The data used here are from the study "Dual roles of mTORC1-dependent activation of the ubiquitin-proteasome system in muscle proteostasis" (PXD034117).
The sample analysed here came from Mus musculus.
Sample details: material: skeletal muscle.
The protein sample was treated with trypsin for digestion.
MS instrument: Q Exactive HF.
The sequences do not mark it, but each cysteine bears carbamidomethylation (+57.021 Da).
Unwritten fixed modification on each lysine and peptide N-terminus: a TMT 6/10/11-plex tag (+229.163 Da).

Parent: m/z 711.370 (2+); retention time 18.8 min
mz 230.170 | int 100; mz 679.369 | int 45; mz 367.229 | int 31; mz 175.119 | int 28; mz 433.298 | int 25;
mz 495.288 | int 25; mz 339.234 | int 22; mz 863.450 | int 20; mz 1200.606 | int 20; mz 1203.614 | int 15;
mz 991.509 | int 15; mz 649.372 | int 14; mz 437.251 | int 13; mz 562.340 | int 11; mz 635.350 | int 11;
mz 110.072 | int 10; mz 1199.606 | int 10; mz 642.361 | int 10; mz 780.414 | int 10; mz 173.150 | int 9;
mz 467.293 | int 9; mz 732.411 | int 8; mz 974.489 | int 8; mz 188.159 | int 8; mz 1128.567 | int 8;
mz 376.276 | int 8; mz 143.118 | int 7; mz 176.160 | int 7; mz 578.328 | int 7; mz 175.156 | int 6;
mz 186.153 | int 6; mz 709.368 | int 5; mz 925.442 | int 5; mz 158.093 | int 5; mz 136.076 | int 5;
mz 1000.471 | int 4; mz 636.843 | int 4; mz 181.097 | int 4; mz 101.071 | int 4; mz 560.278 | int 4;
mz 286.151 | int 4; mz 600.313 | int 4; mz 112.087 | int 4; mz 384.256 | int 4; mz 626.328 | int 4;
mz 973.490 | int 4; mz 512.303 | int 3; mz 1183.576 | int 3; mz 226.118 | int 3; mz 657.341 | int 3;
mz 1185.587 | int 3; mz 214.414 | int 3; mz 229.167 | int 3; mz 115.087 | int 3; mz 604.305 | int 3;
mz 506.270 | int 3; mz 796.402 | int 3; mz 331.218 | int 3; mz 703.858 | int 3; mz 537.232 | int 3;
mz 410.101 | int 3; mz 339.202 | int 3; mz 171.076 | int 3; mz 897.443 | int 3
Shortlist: {"HQMM[Oxidation]SEGK": "more likely than not, 70%", "HQM[Oxidation]MSEGK": "less likely, 25%"}
Localization is not certain.
From protein: Titin (Ttn, A2ASS6)
Protein positions: 14746-14753
Neutral mass: 1420.725 Da
Labelled peaks, taking the likeliest candidate:
immonium Q 101.071
immonium H 110.072
cleaved tag 230.170
a1 339.234
b1 367.229
y1 376.276
y2 433.298
a2 467.293
b2 495.288
y3 562.340
b3 626.328
y4 649.372
parent-CH4SO^2+ 679.369
b4-CH4SO 709.368
y5-CH4SO 732.411
y5 796.402
y6-CH4SO 863.450
b6-CH4SO 925.442
y7-CH4SO 991.509